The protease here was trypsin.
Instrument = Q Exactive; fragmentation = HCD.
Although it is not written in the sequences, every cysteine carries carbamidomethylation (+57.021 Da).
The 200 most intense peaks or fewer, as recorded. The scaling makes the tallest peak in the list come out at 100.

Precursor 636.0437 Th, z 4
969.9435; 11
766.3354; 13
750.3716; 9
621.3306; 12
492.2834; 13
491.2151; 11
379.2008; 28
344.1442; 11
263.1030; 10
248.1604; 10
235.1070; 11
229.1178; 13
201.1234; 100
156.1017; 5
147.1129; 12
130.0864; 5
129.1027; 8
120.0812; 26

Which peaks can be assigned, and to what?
[(120.0812, "immonium F"), (129.1027, "y1-H2O+"), (130.0864, "y1-NH3+"), (147.1129, "y1+"), (201.1234, "a2+"), (229.1178, "b2+"), (235.1070, "int. DF-CO"), (248.1604, "y2+"), (263.1030, "int. DF"), (344.1442, "b3+"), (379.2008, "y3+"), (491.2151, "b4+"), (492.2834, "y4+"), (621.3306, "y5+"), (750.3716, "y6+")]

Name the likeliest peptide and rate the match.
DIDFLKEEEHDCFLEEIMTK
Assignment confidence: very strong, 99%

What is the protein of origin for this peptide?
Inosine-5'-monophosphate dehydrogenase 2 (IMPDH2, P12268), residues 162 to 181.

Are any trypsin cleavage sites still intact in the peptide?
1, after K6.